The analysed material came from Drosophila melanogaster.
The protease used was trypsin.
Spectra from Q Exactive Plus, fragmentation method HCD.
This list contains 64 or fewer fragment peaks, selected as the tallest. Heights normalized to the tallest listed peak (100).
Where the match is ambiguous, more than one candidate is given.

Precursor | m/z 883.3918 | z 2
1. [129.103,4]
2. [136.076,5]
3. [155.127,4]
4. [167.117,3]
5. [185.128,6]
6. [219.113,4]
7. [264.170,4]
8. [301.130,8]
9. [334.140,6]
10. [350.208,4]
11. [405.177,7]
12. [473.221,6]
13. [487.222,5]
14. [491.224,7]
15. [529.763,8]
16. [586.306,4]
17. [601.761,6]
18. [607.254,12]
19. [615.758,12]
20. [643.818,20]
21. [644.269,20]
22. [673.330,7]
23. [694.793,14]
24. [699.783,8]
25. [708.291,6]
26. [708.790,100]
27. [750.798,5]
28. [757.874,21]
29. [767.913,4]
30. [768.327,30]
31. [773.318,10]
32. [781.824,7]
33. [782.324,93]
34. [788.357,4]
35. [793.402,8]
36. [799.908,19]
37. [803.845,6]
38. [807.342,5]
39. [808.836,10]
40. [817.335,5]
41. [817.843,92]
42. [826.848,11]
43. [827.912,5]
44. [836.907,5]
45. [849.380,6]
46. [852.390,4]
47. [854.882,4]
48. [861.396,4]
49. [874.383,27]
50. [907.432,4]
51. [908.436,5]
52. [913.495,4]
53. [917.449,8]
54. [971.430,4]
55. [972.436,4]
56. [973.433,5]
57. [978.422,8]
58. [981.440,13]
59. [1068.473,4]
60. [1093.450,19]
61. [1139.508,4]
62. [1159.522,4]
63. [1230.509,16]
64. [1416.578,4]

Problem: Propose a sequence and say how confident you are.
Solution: R[Label:13C(6)15N(4)]PC[Nethylmaleimide]DLEEDHGEFAI - 99%

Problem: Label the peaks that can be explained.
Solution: {"350.21": "y3 +FAI", "673.33": "y6 +HGE", "788.36": "y7 +D", "1159.52": "y10 +LEE", "264.17": "b2 +R[Label:13C(6)15N(4)]P", "607.25": "b4 +C[Nethylmaleimide]D", "849.38": "b6 +LE", "978.42": "b7 +E", "1093.45": "b8 +D", "1230.51": "b9 +H", "615.76": "b9^2", "644.27": "b10^2 +G", "1416.58": "b11 +E", "708.79": "b11^2", "782.32": "b12^2 +F", "817.84": "b13^2 +A", "185.13": "y2-H2O", "699.78": "b11-H2O^2", "773.32": "b12-H2O^2", "808.84": "b13-H2O^2", "874.38": "p-H2O^2", "219.11": "internal FA", "334.14": "internal GEF", "405.18": "internal GEFA"}